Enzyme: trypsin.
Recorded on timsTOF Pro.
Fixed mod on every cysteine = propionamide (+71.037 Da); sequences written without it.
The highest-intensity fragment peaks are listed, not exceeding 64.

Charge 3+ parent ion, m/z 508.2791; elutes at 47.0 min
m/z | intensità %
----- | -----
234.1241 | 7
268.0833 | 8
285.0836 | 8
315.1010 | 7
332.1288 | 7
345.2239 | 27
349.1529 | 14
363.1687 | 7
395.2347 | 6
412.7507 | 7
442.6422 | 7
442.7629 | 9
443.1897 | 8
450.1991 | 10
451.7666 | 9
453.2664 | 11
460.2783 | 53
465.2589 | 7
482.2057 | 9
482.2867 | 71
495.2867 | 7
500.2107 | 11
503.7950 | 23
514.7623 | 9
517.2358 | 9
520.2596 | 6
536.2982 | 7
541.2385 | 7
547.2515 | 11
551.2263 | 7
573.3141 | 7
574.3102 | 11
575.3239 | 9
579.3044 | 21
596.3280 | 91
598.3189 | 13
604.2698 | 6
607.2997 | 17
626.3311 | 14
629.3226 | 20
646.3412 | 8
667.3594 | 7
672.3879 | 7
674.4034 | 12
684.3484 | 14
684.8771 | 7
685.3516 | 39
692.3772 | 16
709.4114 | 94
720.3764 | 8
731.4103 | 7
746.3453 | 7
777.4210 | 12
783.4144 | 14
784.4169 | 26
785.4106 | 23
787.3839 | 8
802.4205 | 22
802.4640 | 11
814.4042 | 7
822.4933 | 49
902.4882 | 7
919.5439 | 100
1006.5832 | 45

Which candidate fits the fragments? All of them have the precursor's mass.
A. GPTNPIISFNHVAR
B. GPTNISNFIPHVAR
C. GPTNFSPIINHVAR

GPTNFSPIINHVAR, option C.

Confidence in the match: secure
Fragment ions: 919.5439 (y8) | 709.4114 (y6) | 596.3280 (y5) | 482.2867 (y4) | 460.2783 (y8(2+)) | 822.4933 (y7) | 1006.5832 (y9) | 345.2239 (y3) | 503.7950 (y9(2+)) | 579.3044 (y5-NH3) | 692.3772 (y6-NH3) | 349.1529 (internal NFS) | 674.4034 (internal PIINHV) | 500.2107 (b5-NH3) | 547.2515 (internal PTNFS) | 450.1991 (internal TNFS) | 517.2358 (b5) | 451.7666 (y8-NH3(2+)) | 465.2589 (y4-NH3) | 363.1687 (internal TNF) | 495.2867 (y9-NH3(2+)) | 684.8771 (y12(2+)) | 814.4042 (b8) | 604.2698 (b6)